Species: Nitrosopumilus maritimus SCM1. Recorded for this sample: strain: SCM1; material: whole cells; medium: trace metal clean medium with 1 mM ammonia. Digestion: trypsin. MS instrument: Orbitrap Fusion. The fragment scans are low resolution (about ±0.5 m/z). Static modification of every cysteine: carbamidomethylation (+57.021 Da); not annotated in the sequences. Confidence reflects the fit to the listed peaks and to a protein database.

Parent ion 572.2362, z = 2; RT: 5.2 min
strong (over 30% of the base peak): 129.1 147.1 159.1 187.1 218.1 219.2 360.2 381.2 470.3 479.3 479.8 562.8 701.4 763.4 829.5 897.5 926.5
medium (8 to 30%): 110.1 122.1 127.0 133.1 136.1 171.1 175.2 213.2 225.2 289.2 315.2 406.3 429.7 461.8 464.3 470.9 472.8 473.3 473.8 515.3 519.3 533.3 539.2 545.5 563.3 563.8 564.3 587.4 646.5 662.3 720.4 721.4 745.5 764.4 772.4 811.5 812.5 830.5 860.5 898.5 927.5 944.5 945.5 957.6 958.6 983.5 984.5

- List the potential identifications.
  CGYTEGAEEK
Estimated probability: 99%

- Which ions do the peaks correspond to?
  m/z 129.1: y_1-H2O
m/z 133.1: a_1
m/z 136.1: immonium Y
m/z 147.1: y_1
m/z 218.1: b_2
m/z 381.2: b_3
m/z 533.3: y_5
m/z 562.8: p-H2O++
m/z 662.3: y_6
m/z 763.4: y_7
m/z 764.4: y_7 isotope
m/z 926.5: y_8
m/z 927.5: y_8 isotope
m/z 983.5: y_9
m/z 984.5: y_9 isotope

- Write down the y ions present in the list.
  y1, y5, y6, y7, y8 and y9.

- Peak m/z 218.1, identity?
  The signal at m/z 218.1 corresponds to b_2, namely the first 2 residues (CG), charge 1+.

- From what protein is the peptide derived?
  Transcription termination factor Tfs (Nmar_1756, A9A2X5), residues 23 to 32.